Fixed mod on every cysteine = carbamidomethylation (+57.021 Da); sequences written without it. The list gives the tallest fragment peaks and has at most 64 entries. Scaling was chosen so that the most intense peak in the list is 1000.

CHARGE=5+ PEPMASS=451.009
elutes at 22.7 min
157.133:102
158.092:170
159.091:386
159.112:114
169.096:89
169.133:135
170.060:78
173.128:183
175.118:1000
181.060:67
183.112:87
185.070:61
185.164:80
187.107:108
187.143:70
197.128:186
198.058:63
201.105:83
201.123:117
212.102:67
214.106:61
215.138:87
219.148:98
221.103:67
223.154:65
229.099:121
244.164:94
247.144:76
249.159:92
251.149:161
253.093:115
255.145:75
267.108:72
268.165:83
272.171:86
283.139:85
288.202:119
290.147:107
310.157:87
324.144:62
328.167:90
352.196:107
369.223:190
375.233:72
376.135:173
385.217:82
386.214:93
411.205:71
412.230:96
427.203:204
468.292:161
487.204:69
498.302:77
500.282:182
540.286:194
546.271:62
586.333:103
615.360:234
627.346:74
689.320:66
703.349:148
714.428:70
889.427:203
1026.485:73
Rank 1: VPMM[Oxidation]LQDQEHHWYLHDR
Certainty: 0.85
Alternative assignments: VPM[Oxidation]MLQDQEHHWYLHDR 0.15
Modifications: oxidation on M4; Explained intensity: 42%; Cleavages seen: 9 of 16; Source protein: Kallistatin (SERPINA4, P29622); Precursor neutral mass: 2250.009 Da
What each peak is for the leading candidate: 158.092 = y1-NH3, 159.091 = imm W, 169.133 = a2, 175.118 = y1, 197.128 = b2, 214.106 = y3++, 290.147 = y2, 310.157 = b3-H2O, 328.167 = b3, 376.135 = internal-PMM[Oxidation], 411.205 = b4-CH4SO, 427.203 = y3, 487.204 = internal-HWY, 540.286 = y4, 703.349 = y5, 889.427 = y6, 1026.485 = y7

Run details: The sample was prepared from Homo sapiens. The sample: material: urinary exosomes. Proteolytic enzyme: trypsin. MS2 fragmentation method: HCD.